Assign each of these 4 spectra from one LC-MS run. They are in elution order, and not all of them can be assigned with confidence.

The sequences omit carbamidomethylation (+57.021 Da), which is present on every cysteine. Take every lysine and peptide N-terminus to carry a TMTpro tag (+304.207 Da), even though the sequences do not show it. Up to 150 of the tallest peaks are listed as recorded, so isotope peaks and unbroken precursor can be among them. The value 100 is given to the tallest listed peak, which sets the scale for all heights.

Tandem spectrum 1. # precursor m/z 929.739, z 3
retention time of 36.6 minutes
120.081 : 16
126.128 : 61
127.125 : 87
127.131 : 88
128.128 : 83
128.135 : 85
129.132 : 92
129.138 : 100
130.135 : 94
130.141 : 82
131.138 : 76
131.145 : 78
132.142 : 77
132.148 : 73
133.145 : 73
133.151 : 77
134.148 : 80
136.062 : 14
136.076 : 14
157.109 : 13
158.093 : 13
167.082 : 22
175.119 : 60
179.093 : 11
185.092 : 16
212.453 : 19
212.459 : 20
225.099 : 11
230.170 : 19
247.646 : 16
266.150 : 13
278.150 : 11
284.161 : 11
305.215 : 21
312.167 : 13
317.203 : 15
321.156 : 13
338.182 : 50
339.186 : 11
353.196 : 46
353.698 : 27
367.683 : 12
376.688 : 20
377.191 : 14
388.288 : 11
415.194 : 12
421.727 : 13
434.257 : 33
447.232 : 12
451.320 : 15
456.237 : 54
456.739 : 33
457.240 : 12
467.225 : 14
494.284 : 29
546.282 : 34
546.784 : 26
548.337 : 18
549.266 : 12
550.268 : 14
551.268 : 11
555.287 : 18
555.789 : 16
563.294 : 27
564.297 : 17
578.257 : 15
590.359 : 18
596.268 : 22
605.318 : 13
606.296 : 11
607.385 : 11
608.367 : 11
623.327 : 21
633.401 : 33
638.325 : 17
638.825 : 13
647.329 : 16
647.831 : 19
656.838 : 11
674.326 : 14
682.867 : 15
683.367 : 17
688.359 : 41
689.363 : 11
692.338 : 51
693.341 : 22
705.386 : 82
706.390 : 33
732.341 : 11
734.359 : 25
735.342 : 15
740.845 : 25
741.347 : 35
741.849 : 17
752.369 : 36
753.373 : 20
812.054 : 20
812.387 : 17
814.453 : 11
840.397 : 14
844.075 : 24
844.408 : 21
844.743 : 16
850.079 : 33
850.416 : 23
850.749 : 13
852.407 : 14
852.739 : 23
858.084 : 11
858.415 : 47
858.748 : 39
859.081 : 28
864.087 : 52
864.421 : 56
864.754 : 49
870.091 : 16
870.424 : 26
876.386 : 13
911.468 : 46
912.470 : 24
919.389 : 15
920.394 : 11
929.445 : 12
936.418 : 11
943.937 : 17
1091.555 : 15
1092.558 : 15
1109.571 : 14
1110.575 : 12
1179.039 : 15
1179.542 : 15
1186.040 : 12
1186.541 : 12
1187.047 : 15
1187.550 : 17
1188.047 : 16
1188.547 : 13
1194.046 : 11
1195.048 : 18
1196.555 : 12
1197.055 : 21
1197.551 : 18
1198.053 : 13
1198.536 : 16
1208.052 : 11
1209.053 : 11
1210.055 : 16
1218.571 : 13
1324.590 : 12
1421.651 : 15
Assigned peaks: 120.081 Imm-F | 126.128 reporter | 127.125 reporter | 127.131 reporter | 128.128 reporter | 128.135 reporter | 129.132 reporter | 129.138 reporter | 130.135 reporter | 130.141 reporter | 131.138 reporter | 131.145 reporter | 132.142 reporter | 132.148 reporter | 133.145 reporter | 133.151 reporter | 134.148 reporter | 136.076 Imm-Y | 157.109 y1-H2O | 158.093 y1-NH3 | 167.082 internal PS-H2O | 175.119 y1 | 185.092 internal PS | 247.646 y3²⁺ | 266.150 internal PSV-H2O | 284.161 internal PSV | 305.215 cleaved tag | 312.167 y4²⁺ | 321.156 y2-NH3 | 338.182 y2 | 339.186 y2 13C | 353.196 b3²⁺ | 353.698 b3²⁺ 13C | 367.683 y5-H2O²⁺ | 376.688 y5²⁺ | 377.191 y5²⁺ 13C | 415.194 internal EER | 421.727 b4²⁺ | 434.257 b1 | 456.237 b5-H3PO4²⁺ | 456.739 b5-H3PO4²⁺ 13C | 457.240 b5-H3PO4²⁺ 13C2 | 494.284 y3 | 555.287 b7-H3PO4²⁺ | 555.789 b7-H3PO4²⁺ 13C | 578.257 internal EERY | 590.359 b2 | 605.318 y4-H2O | 606.296 y4-NH3 | 623.327 y4 | 647.329 b9-H3PO4²⁺ | 647.831 b9-H3PO4²⁺ 13C | 688.359 b3-NH3 | 689.363 b3-NH3 13C | 705.386 b3 | 706.390 b3 13C | 734.359 y5-H2O | 735.342 y5-NH3 | 740.845 y12-H3PO4²⁺ | 741.347 y12-H3PO4²⁺ 13C | 741.849 y12-H3PO4²⁺ 13C2 | 752.369 y5 | 753.373 y5 13C | 911.468 b5-H3PO4 | 912.470 b5-H3PO4 13C | 936.418 y7-H3PO4 | 1109.571 b7-H3PO4 | 1110.575 b7-H3PO4 13C
Likeliest peptide: ERDHS[Phospho]PTPSVFNS[Phospho]DEERYR picked at isotope +2 (65%); alternatively ERDHS[Phospho]PTPS[Phospho]VFNSDEERYR picked at isotope +2 (25%)
Positional isomers that this scan does not fully resolve.
Protein: Pre-mRNA 3'-end-processing factor FIP1 (Fip1l1, Q9D824); Organism: Mus musculus

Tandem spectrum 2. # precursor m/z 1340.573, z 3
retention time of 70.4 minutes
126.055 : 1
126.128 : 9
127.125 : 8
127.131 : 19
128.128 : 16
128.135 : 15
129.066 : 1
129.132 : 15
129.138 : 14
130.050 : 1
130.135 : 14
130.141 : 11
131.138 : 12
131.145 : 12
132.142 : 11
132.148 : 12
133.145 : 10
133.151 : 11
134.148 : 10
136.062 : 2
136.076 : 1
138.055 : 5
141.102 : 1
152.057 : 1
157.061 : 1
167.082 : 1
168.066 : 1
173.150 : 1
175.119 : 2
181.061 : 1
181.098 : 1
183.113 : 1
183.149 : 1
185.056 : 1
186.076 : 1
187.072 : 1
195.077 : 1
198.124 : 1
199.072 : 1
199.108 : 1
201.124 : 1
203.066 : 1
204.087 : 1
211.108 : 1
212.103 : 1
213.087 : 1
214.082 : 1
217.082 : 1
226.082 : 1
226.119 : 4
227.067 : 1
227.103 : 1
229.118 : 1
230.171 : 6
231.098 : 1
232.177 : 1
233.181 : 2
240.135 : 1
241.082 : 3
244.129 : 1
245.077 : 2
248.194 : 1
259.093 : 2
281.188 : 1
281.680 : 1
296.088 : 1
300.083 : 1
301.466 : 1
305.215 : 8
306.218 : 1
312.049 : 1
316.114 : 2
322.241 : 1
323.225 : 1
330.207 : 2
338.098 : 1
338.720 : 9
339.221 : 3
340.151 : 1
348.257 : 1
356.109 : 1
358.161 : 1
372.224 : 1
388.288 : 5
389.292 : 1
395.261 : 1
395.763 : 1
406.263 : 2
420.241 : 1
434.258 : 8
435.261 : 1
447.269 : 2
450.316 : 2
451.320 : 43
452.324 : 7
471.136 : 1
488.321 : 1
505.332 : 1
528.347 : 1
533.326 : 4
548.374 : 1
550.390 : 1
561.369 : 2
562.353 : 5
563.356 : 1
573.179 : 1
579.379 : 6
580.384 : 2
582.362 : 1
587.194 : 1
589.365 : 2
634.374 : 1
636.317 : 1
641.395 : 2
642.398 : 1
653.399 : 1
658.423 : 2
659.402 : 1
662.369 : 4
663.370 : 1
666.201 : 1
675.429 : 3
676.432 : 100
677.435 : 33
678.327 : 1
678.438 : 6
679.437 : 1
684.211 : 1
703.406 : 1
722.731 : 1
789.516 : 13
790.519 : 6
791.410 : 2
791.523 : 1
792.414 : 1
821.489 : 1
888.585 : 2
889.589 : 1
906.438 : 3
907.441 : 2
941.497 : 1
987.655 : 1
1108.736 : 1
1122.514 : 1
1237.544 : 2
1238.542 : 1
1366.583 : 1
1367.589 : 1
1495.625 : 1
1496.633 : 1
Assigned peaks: 126.128 reporter | 127.125 reporter | 127.131 reporter | 128.128 reporter | 128.135 reporter | 129.132 reporter | 129.138 reporter | 130.135 reporter | 130.141 reporter | 131.138 reporter | 131.145 reporter | 132.142 reporter | 132.148 reporter | 133.145 reporter | 133.151 reporter | 134.148 reporter | 185.056 internal DS-H2O | 187.072 internal GE | 198.124 internal PQ-CO | 199.072 internal SE-H2O | 201.124 internal VE-CO | 203.066 internal DS | 211.108 internal VE-H2O | 217.082 internal SE | 226.119 internal PQ | 227.067 internal ED-H2O | 229.118 internal VE | 231.098 internal EE-CO | 241.082 internal EE-H2O | 245.077 internal ED | 259.093 internal EE | 281.680 y2-NH3²⁺ | 305.215 cleaved tag | 306.218 cleaved tag 13C | 316.114 internal GEE | 330.207 y3-NH3²⁺ | 338.720 y3²⁺ | 339.221 y3²⁺ 13C | 340.151 internal VEE-H2O | 358.161 internal VEE | 395.261 y4²⁺ | 395.763 y4²⁺ 13C | 406.263 a1 | 434.258 b1 | 435.261 b1 13C | 451.320 y1 | 452.324 y1 13C | 505.332 a2 | 533.326 b2 | 561.369 y2-H2O | 562.353 y2-NH3 | 563.356 y2-NH3 13C | 579.379 y2 | 580.384 y2 13C | 634.374 a3 | 658.423 y3-H2O | 659.402 y3-NH3 | 662.369 b3 | 663.370 b3 13C | 676.432 y3 | 677.435 y3 13C | 678.438 y3 13C2 | 679.437 y3 13C3 | 789.516 y4 | 790.519 y4 13C | 791.410 b4 | 791.523 y4 13C2 | 792.414 b4 13C | 888.585 y5 | 889.589 y5 13C | 906.438 b5 | 907.441 b5 13C | 987.655 y6 | 1122.514 b7 | 1237.544 b8 | 1238.542 b8 13C | 1366.583 b9 | 1367.589 b9 13C | 1495.625 b10 | 1496.633 b10 13C
Likeliest peptide: EVEEDSEDEEM[Oxidation]SEDEDDS[Phospho]SGEEEVVIPQK picked at isotope +2 (30%); alternatively EVEEDSEDEEM[Oxidation]SEDEDDSS[Phospho]GEEEVVIPQK picked at isotope +2 (30%); alternatively EVEEDSEDEEM[Oxidation]S[Phospho]EDEDDSSGEEEVVIPQK picked at isotope +2 (25%)
Positional isomers that this scan does not fully resolve.
Protein: Nucleolin (Ncl, P09405); Organism: Mus musculus

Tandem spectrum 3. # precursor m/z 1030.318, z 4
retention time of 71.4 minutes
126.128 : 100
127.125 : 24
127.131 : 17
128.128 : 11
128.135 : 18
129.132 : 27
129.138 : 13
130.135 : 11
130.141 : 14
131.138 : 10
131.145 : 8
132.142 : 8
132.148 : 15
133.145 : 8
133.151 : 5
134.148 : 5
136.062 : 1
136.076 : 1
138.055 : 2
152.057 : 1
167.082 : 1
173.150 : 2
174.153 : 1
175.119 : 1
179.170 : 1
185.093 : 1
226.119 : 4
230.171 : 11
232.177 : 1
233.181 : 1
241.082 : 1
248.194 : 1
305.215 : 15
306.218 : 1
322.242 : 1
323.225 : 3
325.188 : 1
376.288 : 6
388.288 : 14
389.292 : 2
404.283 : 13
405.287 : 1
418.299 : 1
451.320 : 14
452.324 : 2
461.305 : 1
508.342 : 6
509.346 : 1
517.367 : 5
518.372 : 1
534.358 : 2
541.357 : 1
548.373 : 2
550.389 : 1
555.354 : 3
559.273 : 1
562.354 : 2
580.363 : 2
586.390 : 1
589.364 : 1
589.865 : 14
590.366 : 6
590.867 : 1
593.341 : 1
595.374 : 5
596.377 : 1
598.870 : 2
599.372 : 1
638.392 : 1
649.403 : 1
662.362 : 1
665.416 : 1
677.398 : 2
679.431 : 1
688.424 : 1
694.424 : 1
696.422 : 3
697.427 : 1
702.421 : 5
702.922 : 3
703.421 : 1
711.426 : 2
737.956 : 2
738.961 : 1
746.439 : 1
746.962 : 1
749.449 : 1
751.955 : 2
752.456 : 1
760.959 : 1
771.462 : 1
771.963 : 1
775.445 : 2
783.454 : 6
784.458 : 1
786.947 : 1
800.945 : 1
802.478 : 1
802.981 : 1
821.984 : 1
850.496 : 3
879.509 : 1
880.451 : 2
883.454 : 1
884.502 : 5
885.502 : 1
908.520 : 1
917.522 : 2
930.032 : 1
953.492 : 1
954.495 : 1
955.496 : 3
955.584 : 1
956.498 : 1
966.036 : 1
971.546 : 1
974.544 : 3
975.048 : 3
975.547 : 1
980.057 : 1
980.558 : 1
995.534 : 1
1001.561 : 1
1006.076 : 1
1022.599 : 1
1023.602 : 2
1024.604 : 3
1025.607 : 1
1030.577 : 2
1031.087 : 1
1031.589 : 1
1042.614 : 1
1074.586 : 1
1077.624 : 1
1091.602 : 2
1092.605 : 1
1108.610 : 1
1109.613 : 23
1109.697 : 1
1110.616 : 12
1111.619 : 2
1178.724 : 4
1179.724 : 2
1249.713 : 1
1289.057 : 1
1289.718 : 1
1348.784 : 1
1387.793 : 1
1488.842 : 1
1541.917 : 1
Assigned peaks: 126.128 reporter | 127.125 reporter | 127.131 reporter | 128.128 reporter | 128.135 reporter | 129.132 reporter | 129.138 reporter | 130.135 reporter | 130.141 reporter | 131.138 reporter | 131.145 reporter | 132.142 reporter | 132.148 reporter | 133.145 reporter | 133.151 reporter | 134.148 reporter | 226.119 internal PQ | 305.215 cleaved tag | 306.218 cleaved tag 13C | 325.188 internal PQV | 376.288 a1 | 404.283 b1 | 405.287 b1 13C | 451.320 y1 | 452.324 y1 13C | 508.342 y2 | 509.346 y2 13C | 517.367 b2 | 518.372 b2 13C | 534.358 internal TK | 555.354 b4²⁺ | 589.865 b5-H3PO4²⁺ | 590.366 b5-H3PO4²⁺ 13C | 590.867 b5-H3PO4²⁺ 13C2 | 593.341 internal CK | 595.374 y3 | 596.377 y3 13C | 638.392 b6-H3PO4²⁺ | 649.403 a3 | 677.398 b3 | 696.422 y4 | 697.427 y4 13C | 702.421 b7-H3PO4²⁺ | 702.922 b7-H3PO4²⁺ 13C | 703.421 b7-H3PO4²⁺ 13C2 | 749.449 internal TNTK | 751.955 b8-H3PO4²⁺ | 752.456 b8-H3PO4²⁺ 13C | 771.462 y9²⁺ | 771.963 y9²⁺ 13C | 783.454 y5 | 784.458 y5 13C | 800.945 b8²⁺ | 802.478 b9-H3PO4²⁺ | 802.981 b9-H3PO4²⁺ 13C | 821.984 y10²⁺ | 884.502 y6 | 885.502 y6 13C | 917.522 b11-H3PO4²⁺ | 971.546 y13-NH3²⁺ | 974.544 b12-H3PO4²⁺ | 975.048 b12-H3PO4²⁺ 13C | 975.547 b12-H3PO4²⁺ 13C2 | 980.057 y13²⁺ | 980.558 y13²⁺ 13C | 995.534 y7-NH3 | 1091.602 y8-H2O | 1092.605 y8-H2O 13C | 1109.613 y8 | 1109.697 b4 | 1110.616 y8 13C | 1111.619 y8 13C2 | 1178.724 b5-H3PO4 | 1179.724 b5-H3PO4 13C | 1541.917 y9
Likeliest peptide: VLCKS[Phospho]PQVTTENITTNTKPQTSTSGK picked at isotope +1 (99%)
Elemental formula: C149[13C]28H303N38[15N]8O59PS; Calculated mass: 4116.2284 Da; Cleavages seen: 15 of 25; Protein: Proliferation marker protein Ki-67 (Mki67, E9PVX6); Organism: Mus musculus; Residues the ladder does not order: S5-V8, T9-I13, T14-N16, P19-Q20

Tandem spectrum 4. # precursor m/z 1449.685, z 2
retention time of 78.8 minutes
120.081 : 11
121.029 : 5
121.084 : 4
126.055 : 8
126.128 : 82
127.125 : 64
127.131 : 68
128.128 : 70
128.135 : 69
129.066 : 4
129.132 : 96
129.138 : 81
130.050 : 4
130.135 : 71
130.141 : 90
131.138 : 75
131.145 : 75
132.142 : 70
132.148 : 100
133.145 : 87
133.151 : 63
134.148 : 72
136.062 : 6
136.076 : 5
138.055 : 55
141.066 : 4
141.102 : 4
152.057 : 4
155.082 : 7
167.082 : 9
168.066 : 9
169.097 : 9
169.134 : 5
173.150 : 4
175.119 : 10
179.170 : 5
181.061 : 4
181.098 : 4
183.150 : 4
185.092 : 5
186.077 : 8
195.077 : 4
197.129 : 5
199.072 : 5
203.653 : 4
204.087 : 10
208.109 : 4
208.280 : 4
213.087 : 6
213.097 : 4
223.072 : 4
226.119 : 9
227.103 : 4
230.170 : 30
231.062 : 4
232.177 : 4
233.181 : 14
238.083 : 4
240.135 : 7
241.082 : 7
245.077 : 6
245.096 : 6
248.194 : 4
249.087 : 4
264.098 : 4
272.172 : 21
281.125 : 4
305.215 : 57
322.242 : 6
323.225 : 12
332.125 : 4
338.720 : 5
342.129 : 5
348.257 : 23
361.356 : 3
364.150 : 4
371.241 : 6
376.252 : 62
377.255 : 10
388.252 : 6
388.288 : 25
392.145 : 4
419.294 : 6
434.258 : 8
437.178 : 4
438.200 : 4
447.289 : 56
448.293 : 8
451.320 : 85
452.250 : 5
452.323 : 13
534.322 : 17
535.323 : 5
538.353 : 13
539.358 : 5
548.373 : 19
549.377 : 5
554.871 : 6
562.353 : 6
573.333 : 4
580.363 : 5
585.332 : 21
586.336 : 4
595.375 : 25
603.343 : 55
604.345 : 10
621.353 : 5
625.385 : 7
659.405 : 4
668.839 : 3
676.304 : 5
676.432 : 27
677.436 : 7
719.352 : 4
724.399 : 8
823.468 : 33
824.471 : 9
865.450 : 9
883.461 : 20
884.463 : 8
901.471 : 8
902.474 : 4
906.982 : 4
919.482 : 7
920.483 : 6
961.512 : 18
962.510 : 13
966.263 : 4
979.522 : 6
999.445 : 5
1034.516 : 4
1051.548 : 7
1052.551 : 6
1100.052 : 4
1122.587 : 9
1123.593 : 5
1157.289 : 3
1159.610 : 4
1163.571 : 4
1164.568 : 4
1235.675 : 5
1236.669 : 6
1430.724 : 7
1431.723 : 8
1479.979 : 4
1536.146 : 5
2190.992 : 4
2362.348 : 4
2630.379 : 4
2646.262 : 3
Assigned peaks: 126.128 reporter | 127.125 reporter | 127.131 reporter | 128.128 reporter | 128.135 reporter | 129.132 reporter | 129.138 reporter | 130.135 reporter | 130.141 reporter | 131.138 reporter | 131.145 reporter | 132.142 reporter | 132.148 reporter | 133.145 reporter | 133.151 reporter | 134.148 reporter | 240.135 internal PAA | 305.215 cleaved tag | 348.257 a1 | 376.252 b1 | 377.255 b1 13C | 419.294 a2 | 447.289 b2 | 448.293 b2 13C | 451.320 y1 | 452.323 y1 13C | 534.322 b3 | 535.323 b3 13C | 538.353 y2 | 539.358 y2 13C | 595.375 y3 | 603.343 b4-H2O | 604.345 b4-H2O 13C | 621.353 b4 | 823.468 y5 | 824.471 y5 13C | 901.471 b7-H2O | 902.474 b7-H2O 13C | 919.482 b7 | 920.483 b7 13C | 979.522 y7-H3PO4
Likeliest peptide: AASSPSNPAALPVAS[Phospho]DSS[Phospho]PMGSK picked at isotope +1 (55%); alternatively AASSPS[Phospho]NPAALPVASDSS[Phospho]PMGSK picked at isotope +1 (20%); alternatively AASSPSNPAALPVAS[Phospho]DS[Phospho]SPMGSK picked at isotope +1 (10%)
Positional isomers that this scan does not fully resolve.

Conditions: The analysed material came from Mus musculus. Conditions of this sample: run type: fraction series; material: leukemia cells from xenograft; health: CRLF2-rearranged Ph-like B-cell acute lymphoblastic leukemia; treatment: ruxolitinib in vivo; extract: TiO2 phosphopeptide enrichment; mixed channels: ruxolitinib 0, 3, 7, 28, 56 days in two xenograft models; fraction: 5. The digest was prepared with trypsin. Spectra from Q Exactive HF, fragmentation method HCD.